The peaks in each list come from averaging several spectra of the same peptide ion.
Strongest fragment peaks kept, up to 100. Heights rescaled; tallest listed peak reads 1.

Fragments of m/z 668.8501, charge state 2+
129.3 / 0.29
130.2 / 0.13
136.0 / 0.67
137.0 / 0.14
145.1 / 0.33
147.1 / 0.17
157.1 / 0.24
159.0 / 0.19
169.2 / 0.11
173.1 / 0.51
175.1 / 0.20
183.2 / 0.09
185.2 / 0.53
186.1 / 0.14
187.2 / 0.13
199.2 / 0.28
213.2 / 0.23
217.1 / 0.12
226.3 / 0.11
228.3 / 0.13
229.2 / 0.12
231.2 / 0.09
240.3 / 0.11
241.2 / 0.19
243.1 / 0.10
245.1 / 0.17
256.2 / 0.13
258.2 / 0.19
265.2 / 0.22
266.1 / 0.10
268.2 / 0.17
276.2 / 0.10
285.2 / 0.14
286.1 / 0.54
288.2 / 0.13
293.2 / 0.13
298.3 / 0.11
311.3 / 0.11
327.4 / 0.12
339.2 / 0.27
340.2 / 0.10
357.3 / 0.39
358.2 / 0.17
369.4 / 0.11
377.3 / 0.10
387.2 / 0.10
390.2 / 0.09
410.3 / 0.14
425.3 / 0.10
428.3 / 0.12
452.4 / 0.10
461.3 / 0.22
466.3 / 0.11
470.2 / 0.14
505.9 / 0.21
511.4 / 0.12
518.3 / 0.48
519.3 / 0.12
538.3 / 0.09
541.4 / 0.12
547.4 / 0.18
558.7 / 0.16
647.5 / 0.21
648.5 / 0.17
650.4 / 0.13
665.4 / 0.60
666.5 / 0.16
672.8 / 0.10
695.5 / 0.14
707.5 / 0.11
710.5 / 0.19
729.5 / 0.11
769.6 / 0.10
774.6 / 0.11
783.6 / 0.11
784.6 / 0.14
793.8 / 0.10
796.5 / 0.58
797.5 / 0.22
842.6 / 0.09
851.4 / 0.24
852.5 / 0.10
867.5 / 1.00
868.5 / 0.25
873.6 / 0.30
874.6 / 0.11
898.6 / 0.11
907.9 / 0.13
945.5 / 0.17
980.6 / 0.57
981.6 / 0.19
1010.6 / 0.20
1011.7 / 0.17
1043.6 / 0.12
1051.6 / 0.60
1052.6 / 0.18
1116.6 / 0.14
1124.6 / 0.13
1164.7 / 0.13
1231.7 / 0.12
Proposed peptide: TAIALAMFGGQEK, 99%
Formula: C59H97N15O18S | Calculated mass: 1335.6857 Da | Bond coverage: 10 of 12
Assignments:
y8+: 867.5
y6+: 665.4
y10+: 1051.6
y7+: 796.5
y9+: 980.6
b3+: 286.1
b2+: 173.1
y5+: 518.3
b4+: 357.3
a2+: 145.1
b4-H2O+: 339.2
y8+ isotope: 868.5
y7+ isotope: 797.5
y4+: 461.3
a3+ or y2-H2O+: 258.2
y9+ isotope: 981.6
y10+ isotope: 1052.6
b3-H2O+: 268.2
y1+: 147.1
y6+ isotope: 666.5
b5+: 470.2
y11+: 1164.7
y5+ isotope: 519.3
b6+: 541.4
b11-H2O+: 1043.6
y3-NH3+: 387.2
y2+: 276.2
b5-H2O+: 452.4

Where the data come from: Organism of origin: Zea mays. The spectra were recorded with HCD fragmentation. Expect fragment mass errors of up to 0.5 m/z.